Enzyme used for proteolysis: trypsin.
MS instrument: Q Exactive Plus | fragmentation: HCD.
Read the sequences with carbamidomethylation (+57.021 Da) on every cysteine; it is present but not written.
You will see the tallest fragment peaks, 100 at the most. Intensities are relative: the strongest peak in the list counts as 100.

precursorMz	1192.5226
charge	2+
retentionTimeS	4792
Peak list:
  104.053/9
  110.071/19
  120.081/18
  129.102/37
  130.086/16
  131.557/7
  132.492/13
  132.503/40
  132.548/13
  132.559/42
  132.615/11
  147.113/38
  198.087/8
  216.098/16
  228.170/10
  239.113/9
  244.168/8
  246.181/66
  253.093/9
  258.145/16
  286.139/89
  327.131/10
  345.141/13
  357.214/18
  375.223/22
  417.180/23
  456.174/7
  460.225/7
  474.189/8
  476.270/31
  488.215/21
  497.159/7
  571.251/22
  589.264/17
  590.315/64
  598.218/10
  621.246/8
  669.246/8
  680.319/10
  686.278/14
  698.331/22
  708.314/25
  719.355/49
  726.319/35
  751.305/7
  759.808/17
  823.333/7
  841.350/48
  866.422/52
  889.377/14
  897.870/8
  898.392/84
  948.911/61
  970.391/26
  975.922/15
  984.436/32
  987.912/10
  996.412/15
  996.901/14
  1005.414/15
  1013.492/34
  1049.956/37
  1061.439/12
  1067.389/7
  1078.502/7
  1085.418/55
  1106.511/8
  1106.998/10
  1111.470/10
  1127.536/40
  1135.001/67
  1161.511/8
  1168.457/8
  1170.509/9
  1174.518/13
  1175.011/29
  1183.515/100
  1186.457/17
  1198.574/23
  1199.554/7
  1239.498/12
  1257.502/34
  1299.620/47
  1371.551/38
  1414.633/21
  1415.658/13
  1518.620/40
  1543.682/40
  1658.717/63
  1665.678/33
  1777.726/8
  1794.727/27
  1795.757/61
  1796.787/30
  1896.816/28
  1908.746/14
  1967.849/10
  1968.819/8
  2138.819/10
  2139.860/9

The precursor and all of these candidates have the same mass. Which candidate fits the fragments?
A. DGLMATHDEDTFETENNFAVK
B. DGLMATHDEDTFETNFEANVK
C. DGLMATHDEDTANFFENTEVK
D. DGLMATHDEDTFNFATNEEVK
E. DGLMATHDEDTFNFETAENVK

Answer: C
Matched b and y ions stand at 26 for A, 26 for B, 42 for C, 30 for D and 26 for E.

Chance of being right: 0.99
What each peak is: 1183.515 (precursor-18^2+); 286.139 (b3); 898.392 (y15^2+); 1135.001 (y20^2+); 246.181 (y2); 590.315 (y5); 1658.717 (y14); 1795.757 (y15); 948.911 (y16^2+); 1085.418 (b10); 866.422 (y7); 719.355 (y6); 841.350 (b8); 1299.620 (y11); 1127.536 (y9); 1543.682 (y13); 1518.620 (b14); 1371.551 (b13); 147.113 (y1); 129.102 (y1-18); 1049.956 (y18^2+); 726.319 (b7); 1257.502 (b12); 1013.492 (y8); 1665.678 (b15); 984.436 (y17^2+); 476.270 (y4); 1896.816 (y16); 1794.727 (b16); 970.391 (b9); 708.314 (b7-18); 1198.574 (y10); 417.180 (b4); 375.223 (y3); 571.251 (b6-18); 698.331 (a7); 488.215 (b5); 1414.633 (y12); 110.071 (immonium H); 120.081 (immonium F); 357.214 (y3-18); 1186.457 (b11); 589.264 (b6); 759.808 (b14^2+); 130.086 (y1-17); 258.145 (a3); 216.098 (internal NT); 1005.414 (b18^2+); 996.412 (b18-18^2+); 975.922 (y17-17^2+); 686.278 (b13^2+); 889.377 (y15-18^2+); 1908.746 (b17); 996.901 (b18-17^2+); 345.141 (internal ENT); 1239.498 (b12-18); 228.170 (y2-18); 1967.849 (y17); 327.131 (internal ENT-18); 239.113 (internal TH); 104.053 (immonium M); 253.093 (internal HD); 1168.457 (b11-18); 897.870 (b16^2+); 198.087 (internal NT-18); 1106.511 (y19^2+); 751.305 (b14-17^2+); 823.333 (b8-18); 497.159 (internal HDED)